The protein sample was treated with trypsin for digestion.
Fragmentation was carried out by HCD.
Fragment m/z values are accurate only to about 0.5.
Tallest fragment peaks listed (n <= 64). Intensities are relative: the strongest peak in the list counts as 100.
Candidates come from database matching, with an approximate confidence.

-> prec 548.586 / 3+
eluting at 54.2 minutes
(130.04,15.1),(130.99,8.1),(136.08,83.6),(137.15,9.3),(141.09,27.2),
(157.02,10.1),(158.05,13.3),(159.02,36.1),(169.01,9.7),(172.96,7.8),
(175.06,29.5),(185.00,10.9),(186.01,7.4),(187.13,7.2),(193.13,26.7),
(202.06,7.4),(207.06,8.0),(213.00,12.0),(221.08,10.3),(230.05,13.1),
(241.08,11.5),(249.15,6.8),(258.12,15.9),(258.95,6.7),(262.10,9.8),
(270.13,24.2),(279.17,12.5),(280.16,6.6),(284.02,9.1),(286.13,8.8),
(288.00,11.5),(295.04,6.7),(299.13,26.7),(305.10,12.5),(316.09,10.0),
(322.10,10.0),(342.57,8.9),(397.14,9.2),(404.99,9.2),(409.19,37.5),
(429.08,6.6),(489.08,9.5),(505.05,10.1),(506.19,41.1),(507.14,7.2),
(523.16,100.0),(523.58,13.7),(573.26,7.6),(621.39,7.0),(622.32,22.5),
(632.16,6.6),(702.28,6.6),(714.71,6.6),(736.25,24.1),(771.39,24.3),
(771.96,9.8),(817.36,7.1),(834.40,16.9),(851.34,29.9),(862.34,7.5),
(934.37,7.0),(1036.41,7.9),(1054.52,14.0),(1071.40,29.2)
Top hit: GTEWVGYDNVNSFR 99%
Modifications: none; Elemental formula: C73H102N20O24; Calculated monoisotopic mass: 1642.7376 Da; Intensity explained: 52%; Bonds covered: 9 of 13
Ion assignments: 136.08 [Imm-Y], 141.09 [b2-18], 157.02 [y1-18], 158.05 [y1-17], 175.06 [y1], 262.10 [y4^2+], 270.13 [b3-18], 288.00 [b3], 305.10 [y2-17], 322.10 [y2], 397.14 [b7^2+], 409.19 [y3], 506.19 [y4-17], 507.14 [y4-17 M+1], 523.16 [y4], 573.26 [b5], 622.32 [y5], 736.25 [y6], 851.34 [y7], 1071.40 [y9]